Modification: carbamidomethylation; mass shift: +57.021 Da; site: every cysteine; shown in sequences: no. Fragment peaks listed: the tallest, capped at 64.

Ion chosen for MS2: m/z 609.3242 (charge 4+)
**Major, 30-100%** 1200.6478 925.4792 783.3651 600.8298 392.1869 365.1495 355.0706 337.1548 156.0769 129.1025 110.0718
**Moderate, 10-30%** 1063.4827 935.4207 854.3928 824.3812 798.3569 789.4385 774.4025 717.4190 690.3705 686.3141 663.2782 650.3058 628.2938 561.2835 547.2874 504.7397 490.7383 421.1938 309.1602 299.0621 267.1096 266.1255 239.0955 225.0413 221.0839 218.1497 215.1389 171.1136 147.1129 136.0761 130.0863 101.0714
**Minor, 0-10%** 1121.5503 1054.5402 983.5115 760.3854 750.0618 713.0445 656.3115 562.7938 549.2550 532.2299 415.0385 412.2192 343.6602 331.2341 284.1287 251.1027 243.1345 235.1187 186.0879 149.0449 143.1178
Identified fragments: y1 +K at 147.1129, y2 +A at 218.1497, y3 +I at 331.2341, y6 +TEE at 690.3705, y7 +V at 789.4385, y11 at 1200.6478, y11++ at 600.8298, y18++ at 925.4792, y23+++ at 774.4025, b2 +IG at 171.1136, b12 at 1121.5503, b12++ at 561.2835, b13+++ +L at 412.2192, y1-H2O at 129.1025, y1-NH3 at 130.0863, a2 at 143.1178, immonium Q at 101.0714, immonium H at 110.0718
Proposed peptides:
* IGQGTKPGMGGHLPGEKVTEEIAK, probability 0.90
Modified residues: none
Error: -0.4 ppm
Intensity explained: 36%
Backbone bonds with an ion: 10 of 23
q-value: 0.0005
Protein: Oxidative stress glutamate synthase (CD630_08280, Q18A21)
Residues: 231-254
Species: Clostridioides difficile
Stretches of unproven order: Q3-K6, P7-H12, P14-K17, T19-E21

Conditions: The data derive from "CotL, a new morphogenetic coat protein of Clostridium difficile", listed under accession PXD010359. This one is from Clostridioides difficile 630. Sample conditions: strain: 630; material: spores; extract: total spore proteins, urea 8 M. The protease used was trypsin. For these measurements the instrument was Q Exactive HF and fragmentation was done by HCD.